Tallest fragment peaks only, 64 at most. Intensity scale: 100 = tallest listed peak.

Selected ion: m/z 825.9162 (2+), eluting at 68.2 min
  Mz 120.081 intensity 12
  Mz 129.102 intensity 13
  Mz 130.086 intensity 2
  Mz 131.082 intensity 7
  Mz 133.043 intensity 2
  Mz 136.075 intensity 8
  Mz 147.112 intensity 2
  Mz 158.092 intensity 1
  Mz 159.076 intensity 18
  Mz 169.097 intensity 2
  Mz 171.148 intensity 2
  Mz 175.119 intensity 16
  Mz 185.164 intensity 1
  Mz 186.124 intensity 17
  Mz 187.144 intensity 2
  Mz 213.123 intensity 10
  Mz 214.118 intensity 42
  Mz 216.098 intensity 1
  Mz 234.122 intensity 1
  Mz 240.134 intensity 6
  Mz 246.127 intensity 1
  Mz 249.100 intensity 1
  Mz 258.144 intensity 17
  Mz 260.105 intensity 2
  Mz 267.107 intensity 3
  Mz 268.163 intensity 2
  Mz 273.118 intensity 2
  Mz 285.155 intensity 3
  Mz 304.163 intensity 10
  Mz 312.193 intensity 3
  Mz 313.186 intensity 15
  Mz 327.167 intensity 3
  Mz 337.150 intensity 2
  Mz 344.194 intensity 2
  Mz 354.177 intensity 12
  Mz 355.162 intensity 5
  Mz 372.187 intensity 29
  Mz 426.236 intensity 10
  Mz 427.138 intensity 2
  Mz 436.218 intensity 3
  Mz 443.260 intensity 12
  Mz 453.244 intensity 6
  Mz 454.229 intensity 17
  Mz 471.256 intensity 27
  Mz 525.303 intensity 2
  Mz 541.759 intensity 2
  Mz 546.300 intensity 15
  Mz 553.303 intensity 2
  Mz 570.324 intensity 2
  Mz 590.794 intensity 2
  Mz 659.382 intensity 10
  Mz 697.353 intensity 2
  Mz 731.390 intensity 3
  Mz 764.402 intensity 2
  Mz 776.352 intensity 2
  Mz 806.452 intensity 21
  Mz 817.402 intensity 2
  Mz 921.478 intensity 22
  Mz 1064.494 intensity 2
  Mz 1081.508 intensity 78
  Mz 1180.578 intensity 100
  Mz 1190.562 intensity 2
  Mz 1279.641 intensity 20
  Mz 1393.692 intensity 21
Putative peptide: SAVNVVC[Carbamidomethyl]DFLK[GG]ER [0.99]
Modifications: carbamidomethylation on C7 and a diglycine remnant of ubiquitin on K11
Formula: C70H115N21O23S
Intensity explained: 86%
Backbone bonds with an ion: 11 of 12
Precursor neutral mass: 1649.818 Da
Order not shown by the fragments: S1-A2
Assignments: {"120.081": "immonium F", "131.082": "a2", "133.043": "immonium C(cam)", "158.092": "y1-NH3", "159.076": "b2", "175.119": "y1", "186.124": "int(VN-CO)", "214.118": "int(VN)", "240.134": "b3-H2O", "258.144": "b3", "260.105": "int(VC[Carbamidomethyl])", "285.155": "int(AVN)", "304.163": "y2", "313.186": "int(VNV)", "344.194": "a4", "354.177": "b4-H2O", "355.162": "b4-NH3", "372.187": "b4", "443.260": "a5", "453.244": "b5-H2O", "454.229": "b5-NH3", "471.256": "b5", "546.300": "y3", "553.303": "b6-NH3", "570.324": "b6", "590.794": "y8++", "659.382": "y4", "697.353": "y10++", "806.452": "y5", "817.402": "precursor-NH3++", "921.478": "y6", "1081.508": "y7", "1180.578": "y8", "1279.641": "y9", "1393.692": "y10"}

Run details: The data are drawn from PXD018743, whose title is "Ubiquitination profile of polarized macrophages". The sample was obtained from Mus musculus. Sample details: material: macrophages; treatment: lipopolysaccharide; extract: K-ε-GG ubiquitin remnant peptide enrichment. Digested with trypsin. Instrument and fragmentation method: Q Exactive, HCD.